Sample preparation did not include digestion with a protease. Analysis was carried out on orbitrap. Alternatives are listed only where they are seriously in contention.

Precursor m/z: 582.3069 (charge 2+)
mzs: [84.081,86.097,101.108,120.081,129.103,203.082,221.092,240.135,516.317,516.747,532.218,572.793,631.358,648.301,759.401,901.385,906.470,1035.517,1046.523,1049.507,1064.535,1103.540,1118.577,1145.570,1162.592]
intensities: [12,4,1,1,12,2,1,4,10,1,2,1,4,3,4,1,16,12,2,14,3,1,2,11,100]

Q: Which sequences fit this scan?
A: KEFQDLREV
Certainty: 99%

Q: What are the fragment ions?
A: y4 (516.317), y6 (759.401), y7 (906.470), y8 (1035.517), b5 (648.301), b8 (1046.523), b2-H2O (240.135), a1 (101.108), K-NH3 immonium (84.081), L/I immonium (86.097), F immonium (120.081)

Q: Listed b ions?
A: b5 and b8.

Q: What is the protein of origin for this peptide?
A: mRNA export factor GLE1 (GLE1, Q53GS7), residues 182 to 190.